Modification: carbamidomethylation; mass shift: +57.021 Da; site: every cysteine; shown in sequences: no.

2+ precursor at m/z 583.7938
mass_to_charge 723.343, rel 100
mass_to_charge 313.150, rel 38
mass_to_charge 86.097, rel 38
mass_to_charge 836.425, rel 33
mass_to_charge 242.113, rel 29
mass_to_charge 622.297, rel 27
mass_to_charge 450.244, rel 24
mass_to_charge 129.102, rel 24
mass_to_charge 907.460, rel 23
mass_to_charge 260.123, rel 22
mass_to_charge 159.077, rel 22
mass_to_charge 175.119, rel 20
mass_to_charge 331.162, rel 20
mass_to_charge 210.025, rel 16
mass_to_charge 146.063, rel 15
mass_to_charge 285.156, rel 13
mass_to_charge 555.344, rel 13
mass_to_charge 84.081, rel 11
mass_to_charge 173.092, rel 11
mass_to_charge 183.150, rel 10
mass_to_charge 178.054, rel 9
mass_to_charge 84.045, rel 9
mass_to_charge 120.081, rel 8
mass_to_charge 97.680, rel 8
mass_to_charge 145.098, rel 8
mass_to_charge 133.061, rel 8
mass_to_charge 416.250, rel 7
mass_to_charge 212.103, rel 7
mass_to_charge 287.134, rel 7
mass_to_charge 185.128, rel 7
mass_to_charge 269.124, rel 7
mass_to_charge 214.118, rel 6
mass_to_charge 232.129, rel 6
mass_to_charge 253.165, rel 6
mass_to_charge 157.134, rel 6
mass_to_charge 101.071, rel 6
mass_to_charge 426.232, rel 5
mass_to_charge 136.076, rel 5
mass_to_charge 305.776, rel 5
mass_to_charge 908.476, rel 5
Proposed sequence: TGTAITGDFQR (firm, 99%)
Calculated monoisotopic mass: 1165.5728 Da; Share of listed intensity explained: 72%; Cleavages seen: 7 of 10; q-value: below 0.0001
Fragment annotation: immonium Q-NH3 84.045, immonium L/I 86.097, immonium Q 101.071, immonium F 120.081, internal-TA-CO 145.098, internal-AI-CO 157.134, b(2) 159.077, internal-TA 173.092, y(1) 175.119, internal-AI 185.128, a(3) 232.129, b(3)-H2O 242.113, b(3) 260.123, b(4)-H2O 313.150, b(4) 331.162, b(5)-H2O 426.232, y(3) 450.244, y(5) 622.297, y(6) 723.343, y(7) 836.425, y(8) 907.460

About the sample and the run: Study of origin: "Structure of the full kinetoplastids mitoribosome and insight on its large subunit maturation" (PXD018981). Organisms in this study: Leishmania tarentolae and Trypanosoma cruzi cruzi. Digestion: trypsin. Measurements were performed with Q Exactive as the instrument.